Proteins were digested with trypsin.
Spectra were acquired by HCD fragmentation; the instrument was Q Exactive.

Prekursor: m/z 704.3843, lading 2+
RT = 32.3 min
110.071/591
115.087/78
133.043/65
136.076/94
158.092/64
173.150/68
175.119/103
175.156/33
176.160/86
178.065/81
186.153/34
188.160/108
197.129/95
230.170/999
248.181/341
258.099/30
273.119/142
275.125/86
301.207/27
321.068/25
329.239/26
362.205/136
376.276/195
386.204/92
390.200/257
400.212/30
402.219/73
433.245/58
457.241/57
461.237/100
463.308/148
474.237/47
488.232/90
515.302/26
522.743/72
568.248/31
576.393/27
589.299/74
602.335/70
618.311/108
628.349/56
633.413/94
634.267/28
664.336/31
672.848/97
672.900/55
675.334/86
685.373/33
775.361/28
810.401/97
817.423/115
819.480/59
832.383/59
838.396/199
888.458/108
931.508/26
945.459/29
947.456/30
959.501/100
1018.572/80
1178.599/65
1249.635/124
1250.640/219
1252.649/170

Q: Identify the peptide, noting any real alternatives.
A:
- (tmt)-C(cam)AQDAGLSK(tmt)	99%

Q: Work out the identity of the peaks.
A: 133.043: imm C(cam); 230.170: whole tag; 362.205: a1; 376.276: y1; 390.200: b1; 433.245: a2; 461.237: b2; 463.308: y2; 576.393: y3; 589.299: b3; 633.413: y4; 775.361: b5; 819.480: y6; 832.383: b6; 945.459: b7; 1018.572: y8

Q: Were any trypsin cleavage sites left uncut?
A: Zero.

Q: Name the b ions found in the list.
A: b1, b2, b3, b5, b6 and b7.

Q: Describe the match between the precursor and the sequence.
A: The mass error is -3.8 ppm, as the calculated m/z is 704.3869.

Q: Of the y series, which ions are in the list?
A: y1, y2, y3, y4, y6 and y8.